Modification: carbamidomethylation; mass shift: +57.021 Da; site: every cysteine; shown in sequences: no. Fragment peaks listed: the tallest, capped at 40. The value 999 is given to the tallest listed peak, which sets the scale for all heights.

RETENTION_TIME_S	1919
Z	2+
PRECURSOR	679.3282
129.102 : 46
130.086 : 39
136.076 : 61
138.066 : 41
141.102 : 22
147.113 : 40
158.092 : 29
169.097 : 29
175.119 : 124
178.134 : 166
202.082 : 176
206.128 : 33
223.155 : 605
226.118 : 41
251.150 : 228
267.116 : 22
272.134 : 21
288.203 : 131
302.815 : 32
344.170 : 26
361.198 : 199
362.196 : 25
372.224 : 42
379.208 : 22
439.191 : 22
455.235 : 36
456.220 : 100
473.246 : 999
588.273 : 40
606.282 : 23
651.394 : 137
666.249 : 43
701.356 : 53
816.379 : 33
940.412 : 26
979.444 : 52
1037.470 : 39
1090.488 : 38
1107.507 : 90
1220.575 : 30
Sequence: HIQYDLDPSNR (0.99)
PTMs: none; Molecular formula: C58H88N18O20; Theoretical neutral mass: 1356.6422 Da; Precursor error: -0.3 ppm; Share of listed intensity explained: 73%; Cleavages seen: 7 of 10; From protein: Biosynthetic arginine decarboxylase (speA, B4F1A4); Protein positions: 434-444; Taxon: Proteus mirabilis
Interpreted peaks:
mz,ion
175.119,y_1
473.246,y_4
588.273,y_5
701.356,y_6
816.379,y_7
979.444,y_8
1107.507,y_9
251.150,b_2
379.208,b_3
158.092,y_1-NH3
272.134,y_2-NH3
455.235,y_4-H2O
456.220,y_4-NH3
1090.488,y_9-NH3
361.198,b_3-H2O
223.155,a_2
202.082,int SN
136.076,immonium Y

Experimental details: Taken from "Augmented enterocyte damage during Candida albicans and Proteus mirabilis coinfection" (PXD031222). The study's record names Candida albicans and Proteus mirabilis HI4320. Recorded for this sample: strain: HI4320; medium: KBM cell culture medium; treatment: none (unconditioned medium); time: 5 h. The enzyme used for digestion was trypsin. These spectra were measured on Q Exactive HF.